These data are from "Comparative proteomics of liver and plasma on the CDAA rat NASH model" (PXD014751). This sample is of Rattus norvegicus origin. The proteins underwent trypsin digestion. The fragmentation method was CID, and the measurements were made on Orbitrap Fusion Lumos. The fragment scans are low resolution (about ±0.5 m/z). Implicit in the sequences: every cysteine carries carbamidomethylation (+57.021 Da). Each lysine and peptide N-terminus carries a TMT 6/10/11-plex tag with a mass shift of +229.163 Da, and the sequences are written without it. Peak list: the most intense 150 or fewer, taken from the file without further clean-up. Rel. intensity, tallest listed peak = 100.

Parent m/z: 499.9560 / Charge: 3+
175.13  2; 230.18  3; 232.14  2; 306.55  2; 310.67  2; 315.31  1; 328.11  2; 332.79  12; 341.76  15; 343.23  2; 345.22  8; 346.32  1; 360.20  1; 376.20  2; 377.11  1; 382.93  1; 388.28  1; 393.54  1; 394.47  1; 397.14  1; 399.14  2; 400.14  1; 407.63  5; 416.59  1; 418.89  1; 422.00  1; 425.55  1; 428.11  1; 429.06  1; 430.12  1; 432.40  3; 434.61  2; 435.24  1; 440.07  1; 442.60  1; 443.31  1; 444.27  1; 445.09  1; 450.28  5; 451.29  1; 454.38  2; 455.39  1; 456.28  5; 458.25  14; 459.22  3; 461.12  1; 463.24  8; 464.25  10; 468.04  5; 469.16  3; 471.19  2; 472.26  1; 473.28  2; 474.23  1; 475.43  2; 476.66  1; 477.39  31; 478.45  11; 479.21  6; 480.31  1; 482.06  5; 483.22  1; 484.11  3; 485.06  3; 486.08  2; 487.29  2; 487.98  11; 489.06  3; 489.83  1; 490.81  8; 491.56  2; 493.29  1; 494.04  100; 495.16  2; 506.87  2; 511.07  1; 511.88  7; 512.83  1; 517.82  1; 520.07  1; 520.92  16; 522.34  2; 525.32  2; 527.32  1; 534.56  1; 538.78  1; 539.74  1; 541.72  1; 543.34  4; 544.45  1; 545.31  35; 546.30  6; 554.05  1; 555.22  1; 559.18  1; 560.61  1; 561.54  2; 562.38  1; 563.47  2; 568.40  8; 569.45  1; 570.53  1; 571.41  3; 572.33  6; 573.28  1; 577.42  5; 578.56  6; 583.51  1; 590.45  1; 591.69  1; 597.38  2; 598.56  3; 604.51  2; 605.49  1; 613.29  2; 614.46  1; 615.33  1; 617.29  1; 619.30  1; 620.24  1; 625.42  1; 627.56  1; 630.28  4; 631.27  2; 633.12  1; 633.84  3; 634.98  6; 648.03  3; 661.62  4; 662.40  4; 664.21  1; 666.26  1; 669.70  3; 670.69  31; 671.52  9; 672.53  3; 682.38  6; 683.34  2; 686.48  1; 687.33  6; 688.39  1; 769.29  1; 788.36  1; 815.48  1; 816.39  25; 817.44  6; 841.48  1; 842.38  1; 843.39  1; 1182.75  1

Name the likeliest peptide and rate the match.
ISLSGEHSIIGR
Match confidence: 99%

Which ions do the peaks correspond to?
332.79 y6-H2O++; 341.76 y6++; 343.23 b1; 345.22 y3; 458.25 y4; 459.22 y4 isotope; 477.39 b7++; 494.04 precursor-H2O+++; 520.92 b8++; 525.32 b3-H2O; 543.34 b3; 544.45 b3 isotope; 545.31 y5; 546.30 y5 isotope; 568.40 b9-H2O++; 577.42 b9++; 630.28 b4; 631.27 b4 isotope; 633.84 b10++; 682.38 y6; 683.34 y6 isotope; 687.33 b5; 688.39 b5 isotope; 816.39 b6; 817.44 b6 isotope

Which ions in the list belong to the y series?
y3, y4, y5 and y6.

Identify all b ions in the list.
b1, b3, b4, b5, b6, b7, b8, b9 and b10.

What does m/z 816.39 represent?
Assignment for m/z 816.39: b6, i.e. the first 6 residues (ISLSGE), charge 1+.

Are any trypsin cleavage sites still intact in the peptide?
Count: 0.